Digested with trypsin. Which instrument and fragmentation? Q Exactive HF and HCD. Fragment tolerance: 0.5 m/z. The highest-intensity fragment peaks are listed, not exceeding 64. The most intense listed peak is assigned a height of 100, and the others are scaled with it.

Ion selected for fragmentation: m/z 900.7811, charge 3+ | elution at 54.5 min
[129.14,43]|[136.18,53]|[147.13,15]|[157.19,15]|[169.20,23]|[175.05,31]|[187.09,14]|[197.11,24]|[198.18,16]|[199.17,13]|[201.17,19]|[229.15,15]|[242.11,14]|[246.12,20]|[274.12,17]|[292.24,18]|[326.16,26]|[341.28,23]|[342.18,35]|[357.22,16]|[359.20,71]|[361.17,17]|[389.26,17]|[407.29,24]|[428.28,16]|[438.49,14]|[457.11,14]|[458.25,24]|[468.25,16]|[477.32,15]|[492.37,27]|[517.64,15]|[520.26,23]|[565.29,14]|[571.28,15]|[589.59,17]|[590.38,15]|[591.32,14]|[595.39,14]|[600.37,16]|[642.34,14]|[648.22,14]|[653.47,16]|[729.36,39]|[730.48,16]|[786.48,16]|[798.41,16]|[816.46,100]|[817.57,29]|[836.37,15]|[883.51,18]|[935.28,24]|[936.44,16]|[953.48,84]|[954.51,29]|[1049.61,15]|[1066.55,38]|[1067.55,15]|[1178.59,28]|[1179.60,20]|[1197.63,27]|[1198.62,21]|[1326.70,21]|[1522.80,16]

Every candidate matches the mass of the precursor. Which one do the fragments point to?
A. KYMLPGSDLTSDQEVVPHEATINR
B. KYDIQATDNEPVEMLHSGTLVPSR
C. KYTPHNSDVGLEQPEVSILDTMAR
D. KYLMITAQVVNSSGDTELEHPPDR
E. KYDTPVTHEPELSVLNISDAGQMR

B, which is KYDIQATDNEPVEMLHSGTLVPSR. Matching b and y ions: 4 for A, 23 for B, 4 for C, 2 for D and 6 for E.

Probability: 0.99
Annotation: 175.05 y1, 359.20 y3, 458.25 y4, 571.28 y5, 729.36 y7, 816.46 y8, 953.48 y9, 477.32 y9++, 1066.55 y10, 1197.63 y11, 1326.70 y12, 1522.80 y14, 883.51 y16++, 292.24 b2, 407.29 b3, 520.26 b4, 648.22 b5, 468.25 b8++, 1178.59 b10, 157.19 y1-H2O, 342.18 y3-NH3, 798.41 y8-H2O, 274.12 b2-H2O, 389.26 b3-H2O, 589.59 y16+++ or b10++, 1049.61 b9 or y10-NH3, 136.18 immonium Y, 730.48 y7 13C, 817.57 y8 13C, 954.51 y9 13C, 1067.55 y10 13C, 1198.62 y11 13C